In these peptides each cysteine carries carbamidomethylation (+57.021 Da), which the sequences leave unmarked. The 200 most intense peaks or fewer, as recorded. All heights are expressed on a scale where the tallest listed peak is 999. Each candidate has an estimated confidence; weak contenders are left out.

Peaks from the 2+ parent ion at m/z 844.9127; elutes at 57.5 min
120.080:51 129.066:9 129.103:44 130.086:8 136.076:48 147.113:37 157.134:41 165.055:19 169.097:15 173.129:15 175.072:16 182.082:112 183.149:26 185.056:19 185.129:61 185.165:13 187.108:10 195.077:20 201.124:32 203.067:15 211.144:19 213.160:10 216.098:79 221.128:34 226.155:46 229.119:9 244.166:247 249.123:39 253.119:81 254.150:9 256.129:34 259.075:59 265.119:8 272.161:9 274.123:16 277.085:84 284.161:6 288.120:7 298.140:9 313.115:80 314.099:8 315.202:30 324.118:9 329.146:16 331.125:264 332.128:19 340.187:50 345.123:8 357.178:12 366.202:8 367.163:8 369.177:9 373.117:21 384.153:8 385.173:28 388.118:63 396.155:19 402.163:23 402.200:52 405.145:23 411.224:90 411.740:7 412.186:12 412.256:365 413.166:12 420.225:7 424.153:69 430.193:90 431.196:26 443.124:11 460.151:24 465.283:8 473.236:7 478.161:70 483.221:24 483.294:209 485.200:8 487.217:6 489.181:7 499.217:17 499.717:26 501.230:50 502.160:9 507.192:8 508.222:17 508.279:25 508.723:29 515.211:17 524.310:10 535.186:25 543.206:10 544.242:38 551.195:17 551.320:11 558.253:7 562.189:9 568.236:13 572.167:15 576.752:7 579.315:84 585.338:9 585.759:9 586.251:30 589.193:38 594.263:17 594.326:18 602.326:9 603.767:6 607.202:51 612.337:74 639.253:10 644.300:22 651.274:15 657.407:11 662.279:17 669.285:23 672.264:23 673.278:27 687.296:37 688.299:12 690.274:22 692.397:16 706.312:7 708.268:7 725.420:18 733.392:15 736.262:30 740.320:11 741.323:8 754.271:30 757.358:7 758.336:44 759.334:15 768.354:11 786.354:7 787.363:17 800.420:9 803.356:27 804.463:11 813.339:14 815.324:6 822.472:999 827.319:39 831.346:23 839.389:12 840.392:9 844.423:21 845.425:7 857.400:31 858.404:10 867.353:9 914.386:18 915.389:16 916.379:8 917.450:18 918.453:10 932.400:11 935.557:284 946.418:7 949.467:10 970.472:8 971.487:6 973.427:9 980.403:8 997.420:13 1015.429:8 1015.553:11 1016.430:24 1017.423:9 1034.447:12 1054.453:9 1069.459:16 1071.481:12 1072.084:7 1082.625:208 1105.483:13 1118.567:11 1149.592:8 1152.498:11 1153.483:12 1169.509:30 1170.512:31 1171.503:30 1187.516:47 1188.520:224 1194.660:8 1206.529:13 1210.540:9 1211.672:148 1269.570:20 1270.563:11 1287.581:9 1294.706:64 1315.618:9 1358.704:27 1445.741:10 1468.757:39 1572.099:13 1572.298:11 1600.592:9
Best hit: DSQM[+15.9949]EFLPIEAPAPK 0.99
PTMs: oxidation on M4; Elemental formula: C75H117N17O25S; Calculated monoisotopic mass: 1687.8127 Da; Error: -1.1 ppm
Fragment ions:
| m/z | ion |
|---|---|
| 120.080 | Imm-F |
| 129.103 | y1-18 |
| 130.086 | y1-17 |
| 147.113 | y1 |
| 169.097 | AP internal |
| 175.072 | a2 |
| 183.149 | LP-28 internal |
| 185.056 | b2-18 |
| 203.067 | b2 |
| 211.144 | LP internal |
| 216.098 | SQ internal |
| 226.155 | y2-18 |
| 244.166 | y2 |
| 259.075 | M[+15.9949]E-18 internal |
| 277.085 | M[+15.9949]E internal |
| 298.140 | EAP internal |
| 313.115 | b3-18 |
| 314.099 | b3-17 |
| 315.202 | y3 |
| 331.125 | b3 |
| 332.128 | b3 M+1 |
| 340.187 | PIE internal |
| 369.177 | EAPA internal |
| 405.145 | QM[+15.9949]E internal |
| 411.224 | PIEA internal |
| 411.740 | y8^2+ |
| 412.256 | y4 |
| 424.153 | M[+15.9949]EF internal |
| 460.151 | b4-18 |
| 478.161 | b4 |
| 483.294 | y5 |
| 508.279 | PIEAP internal |
| 543.206 | b5-64 |
| 579.315 | PIEAPA internal |
| 589.193 | b5-18 |
| 594.326 | y6-18 |
| 607.202 | b5 |
| 612.337 | y6 |
| 690.274 | b6-64 |
| 725.420 | y7 |
| 736.262 | b6-18 |
| 754.271 | b6 |
| 803.356 | b7-64 |
| 804.463 | y8-18 |
| 822.472 | y8 |
| 867.353 | b7 |
| 935.557 | y9 |
| 1082.625 | y10 |
| 1188.520 | b10-18 |
| 1206.529 | b10 |
| 1211.672 | y11 |
| 1294.706 | y12-64 |
| 1358.704 | y12 |
| 1468.757 | y13-18 |

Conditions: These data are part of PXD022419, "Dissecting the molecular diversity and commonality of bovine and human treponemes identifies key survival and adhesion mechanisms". Conditions of this sample: organism: Treponema phagedenis; material: cell pellet. Proteins were proteolysed with trypsin. Instrument used: Q Exactive.